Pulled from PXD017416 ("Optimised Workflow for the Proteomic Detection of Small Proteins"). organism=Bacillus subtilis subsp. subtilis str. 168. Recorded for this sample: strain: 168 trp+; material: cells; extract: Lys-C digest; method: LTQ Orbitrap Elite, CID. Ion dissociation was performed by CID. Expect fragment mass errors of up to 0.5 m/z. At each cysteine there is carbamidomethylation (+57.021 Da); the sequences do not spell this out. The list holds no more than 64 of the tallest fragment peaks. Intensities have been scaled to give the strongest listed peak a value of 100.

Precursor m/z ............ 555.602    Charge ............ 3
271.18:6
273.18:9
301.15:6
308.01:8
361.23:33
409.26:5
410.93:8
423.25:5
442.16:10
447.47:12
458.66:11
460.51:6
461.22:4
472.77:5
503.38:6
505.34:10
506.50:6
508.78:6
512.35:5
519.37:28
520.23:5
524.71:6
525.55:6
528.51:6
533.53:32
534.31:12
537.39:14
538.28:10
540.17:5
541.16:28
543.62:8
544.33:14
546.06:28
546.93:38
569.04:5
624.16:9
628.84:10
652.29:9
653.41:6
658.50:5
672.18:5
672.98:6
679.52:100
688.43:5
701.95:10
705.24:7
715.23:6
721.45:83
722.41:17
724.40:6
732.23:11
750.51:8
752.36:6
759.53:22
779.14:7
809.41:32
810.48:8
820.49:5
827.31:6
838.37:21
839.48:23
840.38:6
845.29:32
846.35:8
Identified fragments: b2+ = 308.01, y6++ = 361.23, b3+ = 409.26, y7++ = 410.93, y4+ = 461.22, y5+ = 624.16, y10++ = 628.84, y11++ = 679.52, y6+ = 721.45, y6+ M+1 = 722.41, b5+ = 732.23, y12++ = 759.53, y7+ = 820.49, b6+ = 845.29, b6+ M+1 = 846.35
Peptide matches:
#1 FCTYCIVPYTRGK - 99%
Molecular formula: C75H113N19O20S2 | Monoisotopic mass: 1663.7851 Da | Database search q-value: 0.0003 | Protein: tRNA-2-methylthio-N(6)-dimethylallyladenosine synthase (miaB, O31778) | Residues: 224-236 | Taxon: Bacillus subtilis | Order not fixed by the main ion series: Y4-C5, T10-K13